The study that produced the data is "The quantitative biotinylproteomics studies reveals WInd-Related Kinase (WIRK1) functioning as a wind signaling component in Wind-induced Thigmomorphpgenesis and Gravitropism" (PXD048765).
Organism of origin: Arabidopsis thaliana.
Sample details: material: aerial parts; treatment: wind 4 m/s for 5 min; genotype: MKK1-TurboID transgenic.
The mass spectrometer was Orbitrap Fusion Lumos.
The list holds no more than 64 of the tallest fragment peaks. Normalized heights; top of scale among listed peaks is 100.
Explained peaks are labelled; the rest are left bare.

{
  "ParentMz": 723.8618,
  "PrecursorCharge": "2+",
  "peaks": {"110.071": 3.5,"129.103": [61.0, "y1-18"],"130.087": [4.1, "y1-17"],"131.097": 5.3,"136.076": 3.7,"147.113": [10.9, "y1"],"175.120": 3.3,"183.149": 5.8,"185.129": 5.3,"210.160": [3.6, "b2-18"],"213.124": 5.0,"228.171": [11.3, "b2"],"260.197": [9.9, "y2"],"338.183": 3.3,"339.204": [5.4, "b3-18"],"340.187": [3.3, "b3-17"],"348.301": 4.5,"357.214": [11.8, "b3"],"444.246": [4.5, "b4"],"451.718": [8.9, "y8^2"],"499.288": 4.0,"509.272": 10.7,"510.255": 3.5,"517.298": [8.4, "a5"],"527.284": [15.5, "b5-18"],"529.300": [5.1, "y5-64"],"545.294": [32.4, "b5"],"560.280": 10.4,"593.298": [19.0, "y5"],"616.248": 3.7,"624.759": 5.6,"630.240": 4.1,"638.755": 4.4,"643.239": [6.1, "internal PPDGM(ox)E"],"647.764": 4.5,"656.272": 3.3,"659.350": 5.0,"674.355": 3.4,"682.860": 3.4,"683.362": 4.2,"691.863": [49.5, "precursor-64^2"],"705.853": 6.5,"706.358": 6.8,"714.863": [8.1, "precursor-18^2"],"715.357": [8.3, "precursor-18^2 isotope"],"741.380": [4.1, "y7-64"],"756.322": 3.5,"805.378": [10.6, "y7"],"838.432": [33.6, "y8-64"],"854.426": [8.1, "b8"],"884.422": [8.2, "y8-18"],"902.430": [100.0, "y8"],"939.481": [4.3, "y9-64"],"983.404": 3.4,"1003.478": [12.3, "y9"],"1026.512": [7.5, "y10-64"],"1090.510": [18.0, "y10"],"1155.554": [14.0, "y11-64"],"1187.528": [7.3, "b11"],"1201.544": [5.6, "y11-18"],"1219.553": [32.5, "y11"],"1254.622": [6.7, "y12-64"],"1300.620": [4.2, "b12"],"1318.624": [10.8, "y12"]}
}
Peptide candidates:
- KVESTPPDGM(ox)ELK (confidence 99%)
Monoisotopic mass: 1445.7072 Da
Matched intensity: 82%
From protein: Protein SGT1 homolog B (SGT1B, Q9SUT5)
Species: Arabidopsis thaliana
Precursor neutral mass: 1445.709 Da
Stretches of unproven order: P7-D8, G9-E11